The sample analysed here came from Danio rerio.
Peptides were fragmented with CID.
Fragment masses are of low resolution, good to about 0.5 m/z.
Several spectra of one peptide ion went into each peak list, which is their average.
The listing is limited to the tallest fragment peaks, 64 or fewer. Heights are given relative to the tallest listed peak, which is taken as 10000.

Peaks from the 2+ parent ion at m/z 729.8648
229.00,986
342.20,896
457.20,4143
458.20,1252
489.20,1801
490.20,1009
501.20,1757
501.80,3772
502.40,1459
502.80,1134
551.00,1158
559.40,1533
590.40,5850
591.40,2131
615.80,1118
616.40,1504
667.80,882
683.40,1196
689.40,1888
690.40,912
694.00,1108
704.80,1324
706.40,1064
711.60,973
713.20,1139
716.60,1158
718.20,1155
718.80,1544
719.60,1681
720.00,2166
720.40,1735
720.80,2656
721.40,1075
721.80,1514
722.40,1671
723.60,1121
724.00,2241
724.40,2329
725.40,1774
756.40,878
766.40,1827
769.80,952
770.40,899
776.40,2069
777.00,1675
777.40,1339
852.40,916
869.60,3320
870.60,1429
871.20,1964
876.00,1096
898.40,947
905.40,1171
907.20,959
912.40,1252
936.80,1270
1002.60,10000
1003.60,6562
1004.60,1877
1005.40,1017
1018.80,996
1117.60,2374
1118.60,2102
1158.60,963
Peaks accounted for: 489.20: y3 +WQR, 590.40: y4 +T, 689.40: y5 +V, 776.40: y6 +S, 905.40: y7 +E, 1002.60: y8 +P, 501.80: y8^2, 1117.60: y9 +D, 559.40: y9^2, 229.00: b2 +LD, 342.20: b3 +I, 457.20: b4 +D, 683.40: b6 +PE, 770.40: b7 +S, 869.60: b8 +V, 720.80: p-H2O^2, 458.20: b4 13C, 591.40: y4 13C, 690.40: y5 13C, 870.60: b8 13C, 1003.60: y8 13C, 1118.60: y9 13C
Putative peptide: LDIDPESVTWQR
Confidence in the match: 0.99
Molecular formula: C64H99N17O22 | Intensity explained: 51% | Bonds covered: 8 of 11 | Order not fixed by the main ion series: L1-D2, W10-R12